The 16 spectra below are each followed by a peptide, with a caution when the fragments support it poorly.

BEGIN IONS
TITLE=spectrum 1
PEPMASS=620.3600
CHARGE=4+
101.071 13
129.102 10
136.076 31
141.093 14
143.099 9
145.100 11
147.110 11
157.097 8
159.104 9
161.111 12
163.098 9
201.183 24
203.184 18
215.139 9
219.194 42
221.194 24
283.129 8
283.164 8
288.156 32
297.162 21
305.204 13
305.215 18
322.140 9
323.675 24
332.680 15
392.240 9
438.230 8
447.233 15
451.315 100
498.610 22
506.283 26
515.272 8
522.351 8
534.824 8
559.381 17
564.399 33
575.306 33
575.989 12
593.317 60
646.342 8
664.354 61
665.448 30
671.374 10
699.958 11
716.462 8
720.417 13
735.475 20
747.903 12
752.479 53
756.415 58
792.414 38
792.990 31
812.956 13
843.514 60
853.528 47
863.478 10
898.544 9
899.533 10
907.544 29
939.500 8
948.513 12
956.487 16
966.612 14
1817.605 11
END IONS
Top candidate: (itraq8)-SNSAQTDAK(itraq8)LTSTLK(itraq8) picked at isotope +1
ID confidence: 99%
Also possible: -
Ions assigned:
  451.32 y1
  664.35 b4
  593.32 b3
  843.51 y10^2+
  756.42 b9^2+
  752.48 y4
  853.53 y5
  792.41 b5
  575.31 b3-H2O
  564.40 y2
  792.99 y9^2+
  665.45 y3
  907.54 y11^2+
  506.28 b2
  735.48 y8^2+
  305.22 tag ion
  966.61 y6
  720.42 TDAK(itraq8) internal
  101.07 immonium Q
  812.96 b10^2+
  747.90 b9-NH3^2+
  948.51 b13-H2O^2+
  699.96 y7^2+
  863.48 b11^2+
  898.54 y11-H2O^2+
  392.24 b1
  215.14 LT internal
  646.34 b4-H2O

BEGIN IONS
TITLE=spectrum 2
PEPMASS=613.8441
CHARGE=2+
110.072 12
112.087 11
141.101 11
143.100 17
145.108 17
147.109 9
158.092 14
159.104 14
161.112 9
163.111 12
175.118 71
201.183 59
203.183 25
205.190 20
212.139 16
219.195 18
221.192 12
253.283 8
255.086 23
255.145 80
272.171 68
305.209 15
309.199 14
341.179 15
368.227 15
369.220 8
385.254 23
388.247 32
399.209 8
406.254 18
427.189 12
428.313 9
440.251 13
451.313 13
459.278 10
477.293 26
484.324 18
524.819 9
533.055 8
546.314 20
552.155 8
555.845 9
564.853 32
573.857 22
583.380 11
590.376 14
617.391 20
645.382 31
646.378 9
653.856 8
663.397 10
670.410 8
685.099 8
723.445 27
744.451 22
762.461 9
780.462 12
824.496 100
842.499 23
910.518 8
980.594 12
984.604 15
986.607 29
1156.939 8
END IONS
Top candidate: (itraq8)-TAS(ph)VVLPR
ID confidence: 95%
Also possible: -
Precursor error: -0.2 ppm
Ions assigned:
  255.15 y2-NH3
  175.12 y1
  272.17 y2
  564.85 precursor-H3PO4^2+
  645.38 b4-H3PO4
  723.45 y7-H3PO4
  477.29 b2
  385.25 y3
  744.45 b5-H3PO4
  546.31 b3-H3PO4
  484.32 y4
  406.25 b1
  305.21 tag ion
  368.23 y3-NH3
  158.09 y1-NH3
  583.38 y5
  112.09 immonium R-NH3
  459.28 b2-H2O
  646.38 b4-H3PO4 isotope

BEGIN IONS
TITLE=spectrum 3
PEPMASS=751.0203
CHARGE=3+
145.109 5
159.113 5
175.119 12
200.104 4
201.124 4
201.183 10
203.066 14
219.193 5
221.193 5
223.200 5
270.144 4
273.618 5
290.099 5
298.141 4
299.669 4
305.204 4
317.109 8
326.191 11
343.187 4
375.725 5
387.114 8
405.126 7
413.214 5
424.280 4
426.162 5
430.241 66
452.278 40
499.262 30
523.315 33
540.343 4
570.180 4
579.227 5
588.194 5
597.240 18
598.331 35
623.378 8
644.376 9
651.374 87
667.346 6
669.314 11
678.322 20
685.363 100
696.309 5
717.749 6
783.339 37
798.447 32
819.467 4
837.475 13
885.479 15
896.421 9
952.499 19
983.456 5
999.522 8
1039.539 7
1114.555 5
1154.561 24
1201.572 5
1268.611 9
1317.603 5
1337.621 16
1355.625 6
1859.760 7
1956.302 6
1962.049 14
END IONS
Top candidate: (itraq8)-FAQVSDSDNSLSVS(ph)PSAR
ID confidence: 99%
Also possible: -
Precursor error: -3.6 ppm
Ions assigned:
  685.36 y7-H3PO4
  651.37 b3
  430.24 y4
  452.28 b1
  783.34 y7
  598.33 y6-H3PO4
  523.32 b2
  798.45 y8-H3PO4
  499.26 y5-H3PO4
  1154.56 b8
  952.50 b6
  597.24 y5
  1337.62 b10-H2O
  885.48 y9-H3PO4
  203.07 SD internal
  837.48 b5
  175.12 y1
  1268.61 b9
  896.42 y8
  623.38 a3
  999.52 y10-H3PO4
  317.11 SDN internal
  405.13 SDSD internal
  1039.54 b7
  1355.63 b10
  696.31 y6
  983.46 y9
  1114.56 y11-H3PO4
  290.10 SDS internal
  579.23 y5-H2O
  1201.57 y12-H3PO4
  413.21 y4-NH3
  424.28 a1
  201.12 SL internal
  343.19 y7-H3PO4^2+
  299.67 y6-H3PO4^2+
  200.10 AQ internal
  819.47 b5-H2O

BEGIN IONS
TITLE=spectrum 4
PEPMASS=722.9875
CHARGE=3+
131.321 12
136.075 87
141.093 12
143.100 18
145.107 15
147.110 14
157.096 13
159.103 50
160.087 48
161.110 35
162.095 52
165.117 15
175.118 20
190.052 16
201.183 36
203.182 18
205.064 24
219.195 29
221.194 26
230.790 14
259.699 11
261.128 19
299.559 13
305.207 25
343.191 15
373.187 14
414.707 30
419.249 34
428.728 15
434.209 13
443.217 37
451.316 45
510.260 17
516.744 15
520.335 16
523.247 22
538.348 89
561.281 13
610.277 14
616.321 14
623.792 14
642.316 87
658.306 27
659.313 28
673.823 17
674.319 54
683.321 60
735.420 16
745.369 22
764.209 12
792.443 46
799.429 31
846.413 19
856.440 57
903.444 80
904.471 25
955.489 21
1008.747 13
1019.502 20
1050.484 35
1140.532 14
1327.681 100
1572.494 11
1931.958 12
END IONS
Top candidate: (itraq8)-NAGS(ph)ETGM(ox)YGGGM(ox)SK(itraq8)
ID confidence: 98%
Also possible: -
Precursor error: -8.2 ppm
Ions assigned:
  538.35 y2
  136.08 immonium Y
  903.44 b7-H3PO4
  856.44 y6
  792.44 y6-CH4SO
  451.32 y1
  1050.48 b8-H3PO4
  419.25 b1
  799.43 y5
  305.21 tag ion
  745.37 b5-H3PO4
  1019.50 y7
  846.41 b6-H3PO4
  510.26 y7^2+
  520.34 y2-H2O
  735.42 y5-CH4SO
  428.73 y6^2+
  343.19 y3^2+
  616.32 b4-H3PO4

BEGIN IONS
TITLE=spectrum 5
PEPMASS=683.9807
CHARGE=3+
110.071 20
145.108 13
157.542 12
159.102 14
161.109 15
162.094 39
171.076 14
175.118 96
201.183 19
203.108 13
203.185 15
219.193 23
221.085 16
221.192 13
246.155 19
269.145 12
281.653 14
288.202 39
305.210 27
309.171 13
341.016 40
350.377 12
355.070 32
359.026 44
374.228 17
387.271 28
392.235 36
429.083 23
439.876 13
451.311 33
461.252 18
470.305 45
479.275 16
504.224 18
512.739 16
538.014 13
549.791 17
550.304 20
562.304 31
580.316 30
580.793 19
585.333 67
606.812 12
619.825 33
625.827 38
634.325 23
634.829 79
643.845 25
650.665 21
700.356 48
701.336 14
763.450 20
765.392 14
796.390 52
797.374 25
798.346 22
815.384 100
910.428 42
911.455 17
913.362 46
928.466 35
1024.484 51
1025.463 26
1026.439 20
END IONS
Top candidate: (itraq8)-SSTTN(deam)NNLDDDT(ph)VLR
ID confidence: 85%
Also possible: none of these (15%)
Precursor error: -0.2 ppm
Ions assigned:
  815.38 y7-H3PO4
  175.12 y1
  585.33 y5-H3PO4
  796.39 b5
  1024.48 b7
  700.36 y6-H3PO4
  913.36 y7
  470.31 y4-H3PO4
  910.43 b6
  288.20 y2
  392.24 b1
  928.47 y8-H3PO4
  562.30 b3-H2O
  580.32 b3
  387.27 y3
  305.21 tag ion
  1025.46 precursor^2+
  798.35 y6
  1026.44 y8
  461.25 b2-H2O
  479.28 b2

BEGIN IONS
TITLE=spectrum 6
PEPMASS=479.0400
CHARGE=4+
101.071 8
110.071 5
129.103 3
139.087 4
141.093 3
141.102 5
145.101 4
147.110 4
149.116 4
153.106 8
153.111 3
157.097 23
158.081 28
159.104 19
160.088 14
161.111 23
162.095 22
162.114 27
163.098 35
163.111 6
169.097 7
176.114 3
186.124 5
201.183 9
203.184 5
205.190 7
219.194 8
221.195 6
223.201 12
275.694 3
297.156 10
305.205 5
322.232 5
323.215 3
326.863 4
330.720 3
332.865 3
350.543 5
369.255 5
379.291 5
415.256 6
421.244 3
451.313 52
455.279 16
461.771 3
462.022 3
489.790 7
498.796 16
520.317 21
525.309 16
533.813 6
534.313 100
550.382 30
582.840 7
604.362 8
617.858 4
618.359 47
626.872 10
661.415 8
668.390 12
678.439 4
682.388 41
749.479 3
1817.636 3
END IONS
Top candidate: (itraq8)-K(itraq8)GDSAPAQVK(itraq8)
ID confidence: 99%
Also possible: -
Precursor error: -10.5 ppm
Ions assigned:
  534.31 b5^2+
  451.31 y1
  618.36 b7^2+
  682.39 b8^2+
  550.38 y2
  455.28 b3^2+
  498.80 b4^2+
  525.31 b5-H2O^2+
  297.16 PAQ internal
  101.07 immonium Q
  661.42 y3-NH3
  489.79 b4-H2O^2+
  582.84 b6^2+
  169.10 AP internal
  415.26 y5-NH3^2+
  305.21 tag ion
  369.26 b1^2+
  141.10 AP-CO internal
  678.44 y3
  275.69 y2^2+
  749.48 y4

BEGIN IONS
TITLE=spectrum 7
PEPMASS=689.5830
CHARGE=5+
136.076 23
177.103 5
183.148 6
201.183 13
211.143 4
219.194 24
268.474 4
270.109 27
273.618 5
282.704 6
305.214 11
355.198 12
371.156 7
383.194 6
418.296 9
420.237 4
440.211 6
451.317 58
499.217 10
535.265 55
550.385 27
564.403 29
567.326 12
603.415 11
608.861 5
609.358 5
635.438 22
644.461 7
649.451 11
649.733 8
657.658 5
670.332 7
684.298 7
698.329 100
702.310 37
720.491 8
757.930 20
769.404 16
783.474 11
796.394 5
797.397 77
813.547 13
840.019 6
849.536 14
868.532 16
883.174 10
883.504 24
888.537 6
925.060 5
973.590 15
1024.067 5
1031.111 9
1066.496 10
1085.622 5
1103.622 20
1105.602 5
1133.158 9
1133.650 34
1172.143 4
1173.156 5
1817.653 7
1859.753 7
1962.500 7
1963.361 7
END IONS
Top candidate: (itraq8)-DDYVPGDIGFDPLGLK(itraq8)PSDAQALK(itraq8)
ID confidence: 99%
Also possible: -
Precursor error: +1.0 ppm
Ions assigned:
  698.33 b3
  797.40 b4
  451.32 y1
  535.27 b2
  1133.65 y8
  564.40 y2
  270.11 PGD internal
  883.50 y20^3+ isotope
  136.08 immonium Y
  635.44 y3
  868.53 y11^2+
  769.40 a4
  973.59 y13^2+
  813.55 PLGLK(itraq8) internal
  567.33 y8^2+
  783.47 y9^2+
  603.42 GLK(itraq8) internal
  305.21 tag ion
  883.17 y20^3+
  499.22 PSDAQ internal
  1066.50 b7
  1031.11 y14^2+
  1133.16 y16^2+
  670.33 a3
  371.16 PSDA internal
  840.02 y10^2+
  383.19 PGDI internal
  183.15 PL-CO internal
  440.21 PGDIG internal
  282.70 y2^2+
  925.06 y12^2+
  420.24 b1
  211.14 PL internal

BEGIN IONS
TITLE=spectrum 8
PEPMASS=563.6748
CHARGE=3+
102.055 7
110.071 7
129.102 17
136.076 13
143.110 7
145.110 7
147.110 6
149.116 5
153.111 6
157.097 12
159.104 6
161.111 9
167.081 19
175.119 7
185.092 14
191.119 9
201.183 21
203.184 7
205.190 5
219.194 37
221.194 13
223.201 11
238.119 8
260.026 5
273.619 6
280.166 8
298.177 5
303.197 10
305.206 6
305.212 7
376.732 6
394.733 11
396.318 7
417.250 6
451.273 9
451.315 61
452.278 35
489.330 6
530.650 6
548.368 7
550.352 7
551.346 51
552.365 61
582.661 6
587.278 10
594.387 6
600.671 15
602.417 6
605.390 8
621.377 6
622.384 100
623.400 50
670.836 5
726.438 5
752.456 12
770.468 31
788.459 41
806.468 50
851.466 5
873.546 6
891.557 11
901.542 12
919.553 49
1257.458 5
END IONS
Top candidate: (itraq8)-FVAPSLFATK(itraq8)
ID confidence: 99%
Also possible: -
Precursor error: -5.7 ppm
Ions assigned:
  622.38 b3
  451.32 y1
  552.37 y2
  551.35 b2
  806.47 b5
  623.40 y3
  919.55 b6
  788.46 b5-H2O
  452.28 b1
  770.47 y4
  167.08 PS-H2O internal
  185.09 PS internal
  752.46 y4-H2O
  901.54 b6-H2O
  157.10 PS-CO internal
  891.56 a6
  303.20 y3-H2O^2+
  605.39 y3-H2O
  280.17 PSL-H2O internal
  305.21 tag ion
  376.73 y4-H2O^2+
  594.39 a3
  298.18 PSL internal

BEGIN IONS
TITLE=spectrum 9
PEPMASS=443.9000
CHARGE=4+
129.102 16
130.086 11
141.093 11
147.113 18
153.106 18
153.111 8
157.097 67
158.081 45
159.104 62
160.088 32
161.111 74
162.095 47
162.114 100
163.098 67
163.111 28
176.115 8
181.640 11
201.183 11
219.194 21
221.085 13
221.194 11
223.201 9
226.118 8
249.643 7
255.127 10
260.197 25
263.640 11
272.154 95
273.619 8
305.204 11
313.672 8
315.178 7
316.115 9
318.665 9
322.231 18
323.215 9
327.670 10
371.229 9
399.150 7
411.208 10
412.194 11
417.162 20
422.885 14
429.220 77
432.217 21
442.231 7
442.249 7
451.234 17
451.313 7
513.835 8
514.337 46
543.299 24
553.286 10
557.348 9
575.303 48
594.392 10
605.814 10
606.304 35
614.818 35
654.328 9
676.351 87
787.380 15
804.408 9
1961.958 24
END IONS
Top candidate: no peptide assigned

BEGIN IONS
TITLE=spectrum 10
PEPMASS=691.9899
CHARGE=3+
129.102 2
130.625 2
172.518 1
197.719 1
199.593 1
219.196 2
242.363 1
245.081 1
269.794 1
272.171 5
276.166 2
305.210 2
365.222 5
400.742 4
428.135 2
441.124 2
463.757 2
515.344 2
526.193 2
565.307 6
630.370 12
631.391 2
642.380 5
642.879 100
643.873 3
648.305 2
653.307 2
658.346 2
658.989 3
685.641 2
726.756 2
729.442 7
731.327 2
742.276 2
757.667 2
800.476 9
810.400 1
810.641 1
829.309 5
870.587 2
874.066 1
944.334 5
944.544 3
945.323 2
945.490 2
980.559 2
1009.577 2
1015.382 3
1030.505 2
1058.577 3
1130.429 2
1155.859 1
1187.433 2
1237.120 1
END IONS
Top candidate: unidentified

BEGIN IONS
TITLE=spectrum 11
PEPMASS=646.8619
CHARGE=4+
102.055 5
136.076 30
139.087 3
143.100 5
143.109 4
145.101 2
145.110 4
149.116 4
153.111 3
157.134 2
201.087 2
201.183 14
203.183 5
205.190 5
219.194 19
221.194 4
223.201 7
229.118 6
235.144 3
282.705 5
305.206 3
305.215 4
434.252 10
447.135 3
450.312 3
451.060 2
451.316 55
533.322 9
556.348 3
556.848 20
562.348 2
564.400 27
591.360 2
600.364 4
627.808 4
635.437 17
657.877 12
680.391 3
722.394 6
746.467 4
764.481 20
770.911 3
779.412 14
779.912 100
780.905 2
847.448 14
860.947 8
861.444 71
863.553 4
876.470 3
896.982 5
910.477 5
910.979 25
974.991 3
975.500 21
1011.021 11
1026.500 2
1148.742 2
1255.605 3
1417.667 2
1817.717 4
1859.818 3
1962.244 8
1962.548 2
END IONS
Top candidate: (itraq8)-EVFK(itraq8)SDEDYVEALK(itraq8)
ID confidence: 99%
Also possible: -
Precursor error: -0.6 ppm
Ions assigned:
  779.91 b8^2+
  861.44 b9^2+
  451.32 y1
  136.08 immonium Y
  564.40 y2
  910.98 b10^2+
  975.50 b11^2+
  556.85 b4^2+
  764.48 y4
  635.44 y3
  657.88 b6^2+
  1011.02 b12^2+
  434.25 b1
  533.32 b2
  722.39 b7^2+
  229.12 VE internal
  102.06 immonium E
  282.71 y2^2+
  305.22 tag ion
  863.55 y5
  600.36 b5^2+
  746.47 y4-H2O
  447.14 SDED internal
  770.91 b8-H2O^2+
  680.39 b3
  591.36 b5-H2O^2+
  201.09 EA internal

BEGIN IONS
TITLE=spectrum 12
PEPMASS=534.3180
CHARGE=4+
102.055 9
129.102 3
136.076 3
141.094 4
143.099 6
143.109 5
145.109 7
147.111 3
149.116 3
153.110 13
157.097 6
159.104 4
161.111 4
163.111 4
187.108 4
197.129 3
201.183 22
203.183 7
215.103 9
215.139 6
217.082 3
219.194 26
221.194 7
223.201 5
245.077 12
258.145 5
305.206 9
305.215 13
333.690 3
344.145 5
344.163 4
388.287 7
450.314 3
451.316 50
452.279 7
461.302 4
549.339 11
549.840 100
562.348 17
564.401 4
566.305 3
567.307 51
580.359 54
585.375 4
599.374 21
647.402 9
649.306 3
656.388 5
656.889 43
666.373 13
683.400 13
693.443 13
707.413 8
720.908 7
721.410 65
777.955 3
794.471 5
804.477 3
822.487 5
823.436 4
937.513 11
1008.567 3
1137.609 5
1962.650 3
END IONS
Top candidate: (itraq8)-FDVK(itraq8)VDEIEK(itraq8)
ID confidence: 99%
Also possible: -
Precursor error: -1.0 ppm
Ions assigned:
  549.84 b4^2+
  721.41 b7^2+
  580.36 y2
  567.31 b2
  451.32 y1
  656.89 b6^2+
  599.37 b5^2+
  562.35 y2-H2O
  693.44 y3
  305.22 tag ion
  666.37 b3
  245.08 DE internal
  937.51 y5
  215.10 DV internal
  647.40 DVK(itraq8) internal
  102.06 immonium E
  452.28 b1
  344.15 VDE internal
  822.49 y4
  187.11 DV-CO internal
  804.48 y4-H2O
  777.96 b8^2+
  217.08 DE-CO internal

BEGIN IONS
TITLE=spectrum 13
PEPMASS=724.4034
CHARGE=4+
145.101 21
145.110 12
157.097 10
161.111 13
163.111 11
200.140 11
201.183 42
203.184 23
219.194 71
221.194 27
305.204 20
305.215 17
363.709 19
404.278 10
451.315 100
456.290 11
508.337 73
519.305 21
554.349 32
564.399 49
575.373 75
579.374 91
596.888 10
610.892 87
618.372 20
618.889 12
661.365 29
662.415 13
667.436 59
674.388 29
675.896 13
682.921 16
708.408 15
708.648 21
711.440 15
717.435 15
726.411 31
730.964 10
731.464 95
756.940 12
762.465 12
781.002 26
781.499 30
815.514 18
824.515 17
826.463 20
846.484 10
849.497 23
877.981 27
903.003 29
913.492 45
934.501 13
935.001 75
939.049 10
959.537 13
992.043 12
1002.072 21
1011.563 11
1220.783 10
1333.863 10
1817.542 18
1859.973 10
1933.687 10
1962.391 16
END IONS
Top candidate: (itraq8)-VDVVK(itraq8)SQM(ox)QDNISDM(ox)LK(itraq8)
ID confidence: 99%
Also possible: -
Precursor error: +6.5 ppm
Ions assigned:
  451.32 y1
  575.37 b5^2+
  935.00 b11^2+
  564.40 y2
  913.49 y5
  877.98 b10^2+
  849.50 y5-CH4SO
  519.31 b2
  826.46 y4
  618.37 b3
  305.22 tag ion
  682.92 b7^2+
  711.44 y3
  717.44 b4
  618.89 b6^2+
  762.47 y4-CH4SO
  404.28 b1

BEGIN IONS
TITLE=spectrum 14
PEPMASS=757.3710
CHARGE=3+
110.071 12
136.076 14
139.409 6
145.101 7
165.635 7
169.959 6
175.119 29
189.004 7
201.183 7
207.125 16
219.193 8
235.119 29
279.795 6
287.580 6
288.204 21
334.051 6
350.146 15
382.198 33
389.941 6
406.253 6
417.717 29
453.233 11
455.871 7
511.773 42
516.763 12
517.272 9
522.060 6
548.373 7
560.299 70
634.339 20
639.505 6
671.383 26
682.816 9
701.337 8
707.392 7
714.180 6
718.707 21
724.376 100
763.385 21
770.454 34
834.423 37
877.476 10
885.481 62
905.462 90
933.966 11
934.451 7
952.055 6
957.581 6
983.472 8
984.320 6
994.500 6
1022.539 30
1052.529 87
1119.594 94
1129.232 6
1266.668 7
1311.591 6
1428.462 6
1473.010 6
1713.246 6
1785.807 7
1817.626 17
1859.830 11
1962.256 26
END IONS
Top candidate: unassigned

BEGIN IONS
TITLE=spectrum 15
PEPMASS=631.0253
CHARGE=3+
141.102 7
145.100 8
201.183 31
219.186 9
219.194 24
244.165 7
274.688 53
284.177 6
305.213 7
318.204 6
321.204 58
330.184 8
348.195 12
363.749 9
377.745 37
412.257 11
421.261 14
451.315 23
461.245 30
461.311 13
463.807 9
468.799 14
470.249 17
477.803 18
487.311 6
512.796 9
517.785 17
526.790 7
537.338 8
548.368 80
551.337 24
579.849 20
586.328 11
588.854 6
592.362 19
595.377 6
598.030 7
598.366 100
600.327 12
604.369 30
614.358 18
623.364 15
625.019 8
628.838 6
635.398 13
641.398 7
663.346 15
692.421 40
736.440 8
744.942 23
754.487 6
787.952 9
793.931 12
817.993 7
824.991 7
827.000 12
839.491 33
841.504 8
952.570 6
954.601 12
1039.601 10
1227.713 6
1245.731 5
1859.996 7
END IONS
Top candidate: (itraq8)-RPT(ph)LSLFGSPK(itraq8)
ID confidence: 99%
Also possible: -
Precursor error: -2.6 ppm
Ions assigned:
  598.37 precursor-H3PO4^3+
  548.37 y2
  321.20 b3-H3PO4^2+
  274.69 y2^2+
  692.42 y4
  377.75 b4-H3PO4^2+
  839.49 y5
  461.25 b5-H2O^2+
  551.34 b7-H3PO4^2+
  451.32 y1
  579.85 b8-H3PO4^2+
  477.80 b6-H3PO4^2+
  517.79 b6-H2O^2+
  470.25 b5^2+
  663.35 b9-H2O^2+
  623.36 b9-H3PO4^2+
  421.26 b5-H3PO4^2+
  461.31 b1
  635.40 y3
  600.33 b7^2+
  954.60 b6-H3PO4
  348.20 SLF internal
  1039.60 y7
  841.50 b5-H3PO4
  625.02 precursor-H2O^3+
  330.18 SLF-H2O internal
  305.21 tag ion
  641.40 b3-H3PO4
  526.79 b6^2+
  952.57 y6
  754.49 b4-H3PO4
  318.20 y3^2+
  628.84 b8^2+
  1245.73 b9-H3PO4

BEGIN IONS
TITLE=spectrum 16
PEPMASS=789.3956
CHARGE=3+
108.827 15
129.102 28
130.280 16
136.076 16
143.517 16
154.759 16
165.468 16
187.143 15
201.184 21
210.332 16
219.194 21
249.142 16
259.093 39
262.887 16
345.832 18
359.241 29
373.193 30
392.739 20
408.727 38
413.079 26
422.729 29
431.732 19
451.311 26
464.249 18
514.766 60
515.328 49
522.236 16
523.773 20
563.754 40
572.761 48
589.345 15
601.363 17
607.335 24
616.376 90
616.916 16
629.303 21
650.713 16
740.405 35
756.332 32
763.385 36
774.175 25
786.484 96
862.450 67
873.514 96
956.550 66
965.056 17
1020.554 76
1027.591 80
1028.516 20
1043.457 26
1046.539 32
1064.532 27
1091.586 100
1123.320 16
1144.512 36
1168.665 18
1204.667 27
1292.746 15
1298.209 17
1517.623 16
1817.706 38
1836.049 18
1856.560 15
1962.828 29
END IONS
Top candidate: (itraq8)-GSASS(ph)SVTTLAM(ox)SGITGVLAR
ID confidence: 55%
Also possible: (itraq8)-GS(ph)ASSSVTTLAM(ox)SGITGVLAR (15%); (itraq8)-GSAS(ph)SSVTTLAM(ox)SGITGVLAR (15%); (itraq8)-GSASSS(ph)VTTLAM(ox)SGITGVLAR (10%)
The fragments leave the site open.
Ions assigned, taking the likeliest candidate:
  1091.59 y11
  873.51 y9
  786.48 y8
  616.38 y6
  1027.59 y11-CH4SO
  1020.55 y10
  862.45 b7-H3PO4
  956.55 y10-CH4SO
  515.33 y5
  763.39 b6-H3PO4
  1144.51 b9-H2O
  756.33 b5-H2O
  359.24 y3
  1204.67 y12
  1043.46 b8-H2O
  607.34 b4

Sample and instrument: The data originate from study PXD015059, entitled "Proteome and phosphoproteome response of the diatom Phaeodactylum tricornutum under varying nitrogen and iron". Source organism: Phaeodactylum tricornutum. Trypsin digestion, iTRAQ 8-plex labelling, fractionation, IMAC phosphopeptide enrichment for phospho runs, LC-MS/MS on LTQ Orbitrap Velos or Velos Pro. Instrument = LTQ Orbitrap Velos.